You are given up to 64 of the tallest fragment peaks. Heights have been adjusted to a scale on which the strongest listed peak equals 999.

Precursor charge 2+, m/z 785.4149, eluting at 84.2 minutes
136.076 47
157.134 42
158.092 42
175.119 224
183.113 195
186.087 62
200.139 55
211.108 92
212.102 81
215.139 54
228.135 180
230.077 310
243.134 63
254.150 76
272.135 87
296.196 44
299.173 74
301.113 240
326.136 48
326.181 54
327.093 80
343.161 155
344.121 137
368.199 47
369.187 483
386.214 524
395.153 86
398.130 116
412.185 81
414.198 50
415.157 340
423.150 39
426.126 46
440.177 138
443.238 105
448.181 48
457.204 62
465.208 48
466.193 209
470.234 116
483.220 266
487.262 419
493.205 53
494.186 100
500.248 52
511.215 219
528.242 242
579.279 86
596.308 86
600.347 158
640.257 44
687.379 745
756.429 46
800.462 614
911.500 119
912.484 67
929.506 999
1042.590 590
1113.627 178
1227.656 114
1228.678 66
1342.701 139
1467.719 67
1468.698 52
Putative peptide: LNDNAIEISITPNR, 99%
PTMs: none
Calculated monoisotopic mass: 1568.8158 Da
Mass error: -0.4 ppm
Intensity explained: 78%
Backbone bonds with an ion: 11 of 13
Source protein: Phenylalanine--tRNA ligase beta subunit (pheT, B4ETL1)
Protein's organism: Proteus mirabilis
Peaks accounted for: [(175.119, "y1 +R"), (386.214, "y3 +PN"), (487.262, "y4 +T"), (600.347, "y5 +I"), (687.379, "y6 +S"), (800.462, "y7 +I"), (929.506, "y8 +E"), (1042.590, "y9 +I"), (1113.627, "y10 +A"), (1342.701, "y12 +DN"), (228.135, "b2 +LN"), (343.161, "b3 +D"), (457.204, "b4 +N"), (528.242, "b5 +A"), (158.092, "y1-NH3"), (272.135, "y2-NH3"), (369.187, "y3-NH3"), (470.234, "y4-NH3"), (911.500, "y8-H2O"), (912.484, "y8-NH3"), (211.108, "b2-NH3"), (326.136, "b3-NH3"), (440.177, "b4-NH3"), (511.215, "b5-NH3"), (200.139, "a2"), (500.248, "a5"), (186.087, "internal NA"), (212.102, "internal PN"), (215.139, "internal IT"), (230.077, "internal ND"), (243.134, "internal IE"), (299.173, "internal NAI"), (301.113, "internal DNA"), (344.121, "internal NDN"), (414.198, "internal DNAI"), (415.157, "internal NDNA")]

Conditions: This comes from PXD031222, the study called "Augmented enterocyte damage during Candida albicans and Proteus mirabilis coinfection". Species in the dataset: Candida albicans and Proteus mirabilis HI4320. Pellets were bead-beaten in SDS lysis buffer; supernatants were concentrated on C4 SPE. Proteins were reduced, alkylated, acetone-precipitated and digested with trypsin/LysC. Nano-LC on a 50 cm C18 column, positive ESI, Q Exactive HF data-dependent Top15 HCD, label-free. Conditions of this sample: strain: HI4320; medium: KBM cell culture medium; treatment: none (unconditioned medium); time: 5 h. Digest: trypsin. The instrument in this experiment was Q Exactive HF.